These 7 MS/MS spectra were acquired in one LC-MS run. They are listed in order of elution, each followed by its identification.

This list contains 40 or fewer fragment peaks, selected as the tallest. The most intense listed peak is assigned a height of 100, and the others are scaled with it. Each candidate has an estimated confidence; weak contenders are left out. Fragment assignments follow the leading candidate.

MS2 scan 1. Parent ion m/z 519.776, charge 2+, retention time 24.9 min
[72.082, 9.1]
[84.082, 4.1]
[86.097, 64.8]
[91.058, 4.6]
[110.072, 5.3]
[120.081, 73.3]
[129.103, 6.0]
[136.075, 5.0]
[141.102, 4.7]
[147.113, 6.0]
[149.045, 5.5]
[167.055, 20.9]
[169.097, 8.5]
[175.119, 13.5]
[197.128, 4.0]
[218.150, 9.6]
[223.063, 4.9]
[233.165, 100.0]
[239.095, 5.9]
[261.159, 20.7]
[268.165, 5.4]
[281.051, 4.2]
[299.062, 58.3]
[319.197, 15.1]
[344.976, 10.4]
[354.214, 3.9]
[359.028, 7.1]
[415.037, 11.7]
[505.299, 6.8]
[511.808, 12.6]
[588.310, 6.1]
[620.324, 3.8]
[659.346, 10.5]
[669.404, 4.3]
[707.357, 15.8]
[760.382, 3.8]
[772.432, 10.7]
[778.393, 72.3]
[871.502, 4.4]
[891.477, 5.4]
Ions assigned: 147.113: y1+ +K | 218.150: y2+ +A | 319.197: y3+ +T | 505.299: y5+ +SV | 620.324: y6+ +D | 707.357: y7+ +S | 778.393: y8+ +A | 891.477: y9+ +I | 261.159: b2+ +FI | 129.103: y1-H2O+ | 760.382: y8-H2O+ | 233.165: a2+ | 72.082: imm(V) | 84.082: imm(K-NH3) | 86.097: imm(L/I) | 120.081: imm(F)
Candidate: FIASDSVTAK
Reliability: 99%
Calculated monoisotopic mass: 1037.5393 Da | Backbone bonds with an ion: 8 of 9 | Protein: 5-dehydro-2-deoxygluconokinase (Pden_1676, A1B2M9)
Probable second peptide in the scan: APVLATAPGSR (2+), giving 169.097: b2+ | 175.119: y1+ | 268.165: b3+ | 588.310: y6+ | 659.346: y7+ | 772.432: y8+ | 871.502: y9+

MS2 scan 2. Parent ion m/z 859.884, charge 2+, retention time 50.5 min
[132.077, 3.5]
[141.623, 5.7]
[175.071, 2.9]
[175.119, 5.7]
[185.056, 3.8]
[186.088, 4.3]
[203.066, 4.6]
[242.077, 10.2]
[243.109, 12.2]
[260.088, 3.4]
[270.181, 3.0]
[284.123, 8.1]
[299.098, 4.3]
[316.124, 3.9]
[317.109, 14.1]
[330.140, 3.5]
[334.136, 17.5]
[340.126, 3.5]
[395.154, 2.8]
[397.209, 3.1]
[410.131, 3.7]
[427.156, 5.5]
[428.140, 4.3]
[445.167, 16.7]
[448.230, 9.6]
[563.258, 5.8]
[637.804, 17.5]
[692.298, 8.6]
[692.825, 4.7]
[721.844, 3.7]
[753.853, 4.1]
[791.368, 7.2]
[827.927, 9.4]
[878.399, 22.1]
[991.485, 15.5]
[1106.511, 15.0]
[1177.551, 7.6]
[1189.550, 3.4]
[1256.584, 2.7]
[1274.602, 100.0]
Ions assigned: 175.119: y1+ +R | 448.230: y3+ +SW | 563.258: y4+ +D | 692.298: y5+ +E | 791.368: y6+ +V | 878.399: y7+ +S | 991.485: y8+ +L | 1106.511: y9+ +D | 1177.551: y10+ +A | 1274.602: y11+ +P | 637.804: y11++ | 203.066: b2+ +DS | 260.088: b3+ +G | 317.109: b4+ +G | 445.167: b5+ +Q | 1256.584: y11-H2O+ | 692.825: y12-H2O++ | 185.056: b2-H2O+ | 242.077: b3-H2O+ | 299.098: b4-H2O+ | 427.156: b5-H2O+ | 428.140: b5-NH3+ | 175.071: a2+ | 186.088: internal-GQ | 243.109: internal-GGQ | 284.123: internal-PAD | 330.140: internal-SGGQ | 397.209: internal-PADL
Candidate: DSGGQPADLSVEDSWR
Reliability: 99%
Calculated monoisotopic mass: 1717.7544 Da | Backbone bonds with an ion: 13 of 15 | Protein: Vitamin B12-dependent ribonucleotide reductase (Pden_0951, A1B0L8)

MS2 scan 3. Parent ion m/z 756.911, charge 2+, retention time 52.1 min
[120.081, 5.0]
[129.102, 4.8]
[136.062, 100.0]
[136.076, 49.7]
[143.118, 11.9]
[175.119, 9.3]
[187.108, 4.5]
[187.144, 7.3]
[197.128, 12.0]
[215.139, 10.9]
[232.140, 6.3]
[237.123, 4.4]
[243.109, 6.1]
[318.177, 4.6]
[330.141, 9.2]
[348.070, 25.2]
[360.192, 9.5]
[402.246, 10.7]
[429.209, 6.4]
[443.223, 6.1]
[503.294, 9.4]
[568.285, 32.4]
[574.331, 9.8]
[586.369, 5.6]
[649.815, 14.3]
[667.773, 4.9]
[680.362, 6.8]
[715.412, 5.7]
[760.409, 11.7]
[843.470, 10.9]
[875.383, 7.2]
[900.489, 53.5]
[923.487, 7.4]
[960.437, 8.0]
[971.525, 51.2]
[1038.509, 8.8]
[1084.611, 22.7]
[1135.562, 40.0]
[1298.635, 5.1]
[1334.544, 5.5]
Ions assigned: 175.119: y1+ +R | 232.140: y2+ +G | 402.246: y4+ +GL | 586.369: y6+ +AI | 715.412: y7+ +E | 843.470: y9+ +GA | 900.489: y10+ +G | 971.525: y11+ +A | 1084.611: y12+ +L | 187.108: b2+ +VS | 429.209: b5+ +GGQ | 243.109: internal-GGQ | 330.141: internal-SGGQ
Candidate: VSGGQLAGGAEAIGLGR
Reliability: 99%
Calculated monoisotopic mass: 1511.8056 Da | Backbone bonds with an ion: 10 of 16 | Protein: DNA-directed DNA polymerase (Pden_5114, A1BCD0)

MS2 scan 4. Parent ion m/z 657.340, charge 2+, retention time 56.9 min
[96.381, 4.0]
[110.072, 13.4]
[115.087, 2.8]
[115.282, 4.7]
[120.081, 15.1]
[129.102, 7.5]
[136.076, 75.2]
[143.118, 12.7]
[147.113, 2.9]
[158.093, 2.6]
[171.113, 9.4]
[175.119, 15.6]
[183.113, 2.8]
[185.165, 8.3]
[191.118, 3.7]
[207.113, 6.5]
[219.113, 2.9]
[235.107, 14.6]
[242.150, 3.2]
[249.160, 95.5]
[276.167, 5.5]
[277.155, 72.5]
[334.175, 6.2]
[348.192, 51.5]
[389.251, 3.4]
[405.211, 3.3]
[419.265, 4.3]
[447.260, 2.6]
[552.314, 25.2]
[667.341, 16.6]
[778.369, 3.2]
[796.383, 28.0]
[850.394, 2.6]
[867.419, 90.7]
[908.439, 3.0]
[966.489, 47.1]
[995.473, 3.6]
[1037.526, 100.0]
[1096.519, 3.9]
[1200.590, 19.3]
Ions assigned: 175.119: y1+ +R | 276.167: y2+ +T | 389.251: y3+ +L | 552.314: y4+ +Y | 667.341: y5+ +D | 334.175: y5++ | 796.383: y6+ +E | 867.419: y7+ +A | 966.489: y8+ +V | 1037.526: y9+ +A | 1200.590: y10+ +Y | 277.155: b2+ +IY | 348.192: b3+ +A | 447.260: b4+ +V | 158.093: y1-NH3+ | 778.369: y6-H2O+ | 850.394: y7-NH3+ | 249.160: a2+ | 419.265: a4+ | 143.118: internal-AV-CO | 171.113: internal-AV | 207.113: internal-YA-CO | 235.107: internal-YA | 242.150: internal-AVA | 405.211: internal-YAVA | 136.076: imm(Y)
Candidate: IYAVAEDYLTR
Reliability: 99%
Calculated monoisotopic mass: 1312.6663 Da | Backbone bonds with an ion: 10 of 10 | Protein: Uncharacterized 14.7 kDa protein in nqo3 5'region (P29909)

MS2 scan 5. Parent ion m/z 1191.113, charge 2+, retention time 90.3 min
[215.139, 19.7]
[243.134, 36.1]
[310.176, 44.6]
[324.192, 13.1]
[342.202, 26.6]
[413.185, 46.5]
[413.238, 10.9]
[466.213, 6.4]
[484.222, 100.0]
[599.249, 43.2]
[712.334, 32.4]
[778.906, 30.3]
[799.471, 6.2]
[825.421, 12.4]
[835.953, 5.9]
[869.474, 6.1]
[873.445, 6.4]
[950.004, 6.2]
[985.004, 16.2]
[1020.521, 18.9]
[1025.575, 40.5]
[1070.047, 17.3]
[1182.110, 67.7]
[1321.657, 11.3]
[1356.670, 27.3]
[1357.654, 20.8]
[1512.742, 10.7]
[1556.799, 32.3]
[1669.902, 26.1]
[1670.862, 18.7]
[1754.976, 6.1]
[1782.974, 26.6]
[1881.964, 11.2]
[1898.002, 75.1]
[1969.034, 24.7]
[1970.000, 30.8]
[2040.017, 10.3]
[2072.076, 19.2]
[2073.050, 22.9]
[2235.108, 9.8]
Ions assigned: 310.176: y2+ +YK | 413.185: y3+ +C | 484.222: y4+ +A | 599.249: y5+ +D | 712.334: y6+ +L | 825.421: y7+ +I | 1512.742: y13+ | 1881.964: y17+ | 2040.017: y19+ +AS | 1020.521: y19++ | 1070.047: y20++ +V | 243.134: b2+ +EL | 342.202: b3+ +V | 413.238: b4+ +A | 869.474: b9+ | 1025.575: b10+ +R | 1556.799: b15+ | 778.906: b15++ | 1669.902: b16+ +I | 1782.974: b17+ +L | 1898.002: b18+ +D | 1969.034: b19+ +A | 2235.108: b21+ +CY | 466.213: y4-H2O+ | 324.192: b3-H2O+ | 215.139: a2+ | 1754.976: a17+ | 1182.110: precursor-H2O++
Candidate: ELVASGAQLRPFSAEILDACYK
Reliability: 90%
Protein: TRAP dicarboxylate transporter-DctP subunit (Pden_1563, A1B2B9)

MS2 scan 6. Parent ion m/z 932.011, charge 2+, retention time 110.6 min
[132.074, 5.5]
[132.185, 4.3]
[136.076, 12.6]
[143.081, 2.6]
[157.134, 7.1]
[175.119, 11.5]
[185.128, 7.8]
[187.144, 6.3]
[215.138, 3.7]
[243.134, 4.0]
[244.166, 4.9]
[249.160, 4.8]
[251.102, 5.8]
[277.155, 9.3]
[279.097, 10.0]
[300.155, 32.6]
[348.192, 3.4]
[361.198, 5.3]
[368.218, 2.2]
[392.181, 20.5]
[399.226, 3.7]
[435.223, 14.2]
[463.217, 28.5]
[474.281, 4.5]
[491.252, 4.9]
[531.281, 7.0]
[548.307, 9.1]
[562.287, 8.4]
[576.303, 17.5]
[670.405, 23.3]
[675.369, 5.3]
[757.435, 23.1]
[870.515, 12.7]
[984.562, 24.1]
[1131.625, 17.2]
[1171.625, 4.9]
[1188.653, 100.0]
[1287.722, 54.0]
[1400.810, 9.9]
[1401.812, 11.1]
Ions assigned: 175.119: y1+ +R | 361.198: y2+ +W | 474.281: y3+ +L | 670.405: y5+ +PV | 757.435: y6+ +S | 870.515: y7+ +L | 984.562: y8+ +N | 1131.625: y9+ +F | 1188.653: y10+ +G | 1287.722: y11+ +V | 1400.810: y12+ +L | 185.128: b2+ +AL | 300.155: b3+ +D | 463.217: b4+ +Y | 576.303: b5+ +L | 675.369: b6+ +V | 1171.625: y10-NH3+ | 157.134: a2+ | 435.223: a4+ | 548.307: a5+ | 249.160: internal-YL-CO | 251.102: internal-DY-CO | 277.155: internal-YL | 279.097: internal-DY | 392.181: internal-LDY | 491.252: internal-DYLV | 136.076: imm(Y) | 1401.812: y12+ M+1
Candidate: ALDYLVGFNLSPVLWR
Reliability: 99%
Calculated monoisotopic mass: 1862.0091 Da | Backbone bonds with an ion: 13 of 15 | Protein: DNA topoisomerase 1 (topA, A1AZS7)

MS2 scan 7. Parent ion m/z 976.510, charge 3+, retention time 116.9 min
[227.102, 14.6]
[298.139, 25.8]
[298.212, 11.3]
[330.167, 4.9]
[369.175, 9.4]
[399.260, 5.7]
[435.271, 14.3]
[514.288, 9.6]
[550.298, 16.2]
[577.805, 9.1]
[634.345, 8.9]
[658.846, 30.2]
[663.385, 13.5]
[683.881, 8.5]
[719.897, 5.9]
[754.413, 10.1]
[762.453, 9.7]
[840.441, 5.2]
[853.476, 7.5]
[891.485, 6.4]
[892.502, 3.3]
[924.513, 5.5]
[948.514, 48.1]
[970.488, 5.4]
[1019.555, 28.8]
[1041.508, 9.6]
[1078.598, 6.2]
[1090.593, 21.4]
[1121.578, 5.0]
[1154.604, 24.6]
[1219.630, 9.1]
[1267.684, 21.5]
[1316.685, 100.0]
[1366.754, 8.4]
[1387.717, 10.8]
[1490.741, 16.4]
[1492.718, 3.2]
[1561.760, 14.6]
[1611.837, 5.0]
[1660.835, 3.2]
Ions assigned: 435.271: y3+ +FIR | 550.298: y4+ +D | 663.385: y5+ +L | 762.453: y6+ +V | 891.485: y7+ +E | 948.514: y8+ +G | 1019.555: y9+ +A | 1090.593: y10+ +A | 1219.630: y11+ +E | 1316.685: y12+ +P | 658.846: y12++ | 1387.717: y13+ +A | 1490.741: y14+ +C | 1561.760: y15+ +A | 1660.835: y16+ +V | 298.212: b3+ +ALL | 399.260: b4+ +T | 514.288: b5+ +D | 840.441: b8+ +PQT | 1041.508: b11+ +SGG | 1154.604: b12+ +L | 1267.684: b13+ +L | 1366.754: b14+ +V | 1611.837: b17+ +ACA | 227.102: internal-PE | 298.139: internal-APE | 330.167: internal-LTD | 369.175: internal-APEA
Candidate: ALLTDPQTSGGLLVACAPEAAGEVLDFIR
Reliability: 90%
Protein: Selenide, water dikinase (selD, A1B5L3)

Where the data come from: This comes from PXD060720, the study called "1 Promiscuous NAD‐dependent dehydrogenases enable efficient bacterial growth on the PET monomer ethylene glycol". Sample source (organism): Paracoccus denitrificans SD1. The sample: material: cells. Peptides were produced with trypsin as the protease. Instrument: Orbitrap Exploris 480 (fragmentation by HCD).